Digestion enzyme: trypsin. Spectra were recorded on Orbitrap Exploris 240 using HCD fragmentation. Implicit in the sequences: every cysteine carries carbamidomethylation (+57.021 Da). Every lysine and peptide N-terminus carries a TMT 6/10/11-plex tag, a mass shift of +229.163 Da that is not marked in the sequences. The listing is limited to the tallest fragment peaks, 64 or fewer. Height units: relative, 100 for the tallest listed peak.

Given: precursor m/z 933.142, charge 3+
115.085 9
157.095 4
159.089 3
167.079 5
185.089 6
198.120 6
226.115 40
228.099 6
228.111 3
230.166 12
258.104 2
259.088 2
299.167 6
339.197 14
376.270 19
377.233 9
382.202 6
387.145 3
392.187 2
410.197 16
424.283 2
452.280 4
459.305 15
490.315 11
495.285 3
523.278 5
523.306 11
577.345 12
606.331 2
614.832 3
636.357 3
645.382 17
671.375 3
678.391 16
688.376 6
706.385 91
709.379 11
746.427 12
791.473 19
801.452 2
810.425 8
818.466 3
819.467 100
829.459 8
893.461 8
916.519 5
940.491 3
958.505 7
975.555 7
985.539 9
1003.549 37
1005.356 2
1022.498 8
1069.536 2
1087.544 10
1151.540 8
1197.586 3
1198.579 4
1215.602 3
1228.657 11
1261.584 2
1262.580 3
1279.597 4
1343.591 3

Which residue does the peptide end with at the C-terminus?
Lysine, K.

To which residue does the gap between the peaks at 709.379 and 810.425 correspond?
Peak-to-peak difference 101.046; matches threonine (T), residue mass 101.048.

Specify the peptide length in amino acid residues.
Its length is 19 residues.

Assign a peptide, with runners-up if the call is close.
FLSEIPSPQLLQEEM[Oxidation]TWM[Oxidation]K
Assignment confidence: very high

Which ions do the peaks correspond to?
{"819.467": "b5", "706.385": "b4", "226.115": "internal-PQ", "1003.549": "b7", "376.270": "y1", "791.473": "a5", "645.382": "y3-CH4SO", "410.197": "internal-PSPQ", "678.391": "a4", "459.305": "y2-CH4SO", "339.197": "internal-PQL", "746.427": "y4-CH4SO", "577.345": "b3", "230.166": "intact tag", "709.379": "y3", "490.315": "b2", "523.306": "y2", "1228.657": "b9", "377.233": "b1", "985.539": "b7-H2O", "1151.540": "y7-CH4SO", "893.461": "y5-CH4SO", "810.425": "y4", "1022.498": "y6-CH4SO", "975.555": "a7", "185.089": "internal-PS", "198.120": "internal-PQ-CO", "688.376": "b4-H2O", "167.079": "internal-PS-H2O", "916.519": "b6", "523.278": "internal-PSPQL", "452.280": "internal-PQLL", "157.095": "internal-PS-CO", "1279.597": "y8-CH4SO", "387.145": "internal-QEE", "636.357": "internal-PSPQLL", "1343.591": "y8", "159.089": "imm(W)", "259.088": "internal-EE", "258.104": "internal-QE", "801.452": "b5-H2O"}

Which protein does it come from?
Ethanolamine kinase 1 (Etnk1, Q9D4V0), residues 187 to 205.

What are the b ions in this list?
b1, b2, b3, b4, b5, b6, b7 and b9.

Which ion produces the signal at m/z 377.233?
It is b1 at m/z 377.233: the first residue (F), charge 1+.

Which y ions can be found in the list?
y1, y2, y3, y4 and y8.